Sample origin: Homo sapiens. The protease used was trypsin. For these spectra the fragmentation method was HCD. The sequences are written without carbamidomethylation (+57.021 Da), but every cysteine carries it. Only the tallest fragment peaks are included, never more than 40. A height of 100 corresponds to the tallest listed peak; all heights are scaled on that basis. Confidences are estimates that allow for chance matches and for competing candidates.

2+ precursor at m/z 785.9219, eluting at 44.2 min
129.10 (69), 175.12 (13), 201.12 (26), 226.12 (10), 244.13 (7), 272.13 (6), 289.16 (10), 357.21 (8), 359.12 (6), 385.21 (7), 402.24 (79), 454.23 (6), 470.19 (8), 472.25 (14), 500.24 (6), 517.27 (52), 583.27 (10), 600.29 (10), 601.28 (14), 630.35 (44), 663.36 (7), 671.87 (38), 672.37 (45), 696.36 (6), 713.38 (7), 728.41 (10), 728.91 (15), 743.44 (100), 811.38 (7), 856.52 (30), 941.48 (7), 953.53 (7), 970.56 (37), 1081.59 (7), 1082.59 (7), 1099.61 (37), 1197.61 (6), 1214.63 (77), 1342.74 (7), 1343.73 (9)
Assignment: DIKDENILIDLNR
Confidence: 0.99
PTMs: none
Theoretical neutral mass: 1569.8362 Da
Mass error: -4.4 ppm
Backbone bonds with an ion: 12 of 12
Protein's organism: Homo sapiens
Measured neutral mass: 1569.829 Da
Order not shown by the fragments: none
Fragment annotation:
y1 175.12
a2 201.12
int. KD 244.13
y2-NH3 272.13
y2 289.16
b3 357.21
int. DEN 359.12
y3 402.24
b4-H2O 454.23
y4-NH3 500.24
y4 517.27
b5-H2O 583.27
b5 601.28
y5 630.35
y11-NH3^2 663.36
y11^2 671.87
y11^2 iso1 672.37
y12^2 728.41
y12^2 iso1 728.91
y6 743.44
b7-NH3 811.38
y7 856.52
b8 941.48
y8-NH3 953.53
y8 970.56
y9-H2O 1081.59
y9-H2O iso1 1082.59
y9 1099.61
y10-NH3 1197.61
y10 1214.63